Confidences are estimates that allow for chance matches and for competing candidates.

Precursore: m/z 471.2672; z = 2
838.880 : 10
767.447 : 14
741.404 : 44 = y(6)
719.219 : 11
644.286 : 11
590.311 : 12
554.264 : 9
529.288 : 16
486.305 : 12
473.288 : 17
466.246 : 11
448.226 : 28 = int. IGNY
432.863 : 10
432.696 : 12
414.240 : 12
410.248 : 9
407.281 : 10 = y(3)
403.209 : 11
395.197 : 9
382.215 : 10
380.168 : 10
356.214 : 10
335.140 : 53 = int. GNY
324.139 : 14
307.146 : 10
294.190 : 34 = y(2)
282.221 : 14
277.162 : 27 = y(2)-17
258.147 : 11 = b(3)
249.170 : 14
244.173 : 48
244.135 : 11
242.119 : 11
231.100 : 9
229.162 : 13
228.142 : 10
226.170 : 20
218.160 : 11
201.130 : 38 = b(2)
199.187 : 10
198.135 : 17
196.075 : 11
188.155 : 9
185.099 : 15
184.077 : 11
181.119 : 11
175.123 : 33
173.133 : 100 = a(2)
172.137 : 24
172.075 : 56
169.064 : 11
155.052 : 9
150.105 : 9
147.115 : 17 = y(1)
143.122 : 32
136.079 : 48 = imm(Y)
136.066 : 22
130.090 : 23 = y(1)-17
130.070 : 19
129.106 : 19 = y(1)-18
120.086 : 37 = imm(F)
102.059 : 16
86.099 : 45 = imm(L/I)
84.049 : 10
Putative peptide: SIGNYLFK
Probability correct: 0.99
Mods: none
Formula: C45H68N10O12
Share of listed intensity explained: 42%
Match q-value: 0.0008

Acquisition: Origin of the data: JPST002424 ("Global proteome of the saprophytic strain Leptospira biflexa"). The study catalogues the global proteome of the saprophytic spirochete Leptospira biflexa serovar Patoc strain Patoc 1 (Paris). It compares the proteome with that of pathogenic Leptospira interrogans by orthology analysis. The runs are gel sections of SDS-PAGE lanes of L. biflexa protein samples. The sample: organism: Leptospira biflexa; strain: serovar Patoc strain Patoc 1 (Paris); fraction: gel section 9. The proteins underwent trypsin digestion. Analysis was carried out on Q Exactive.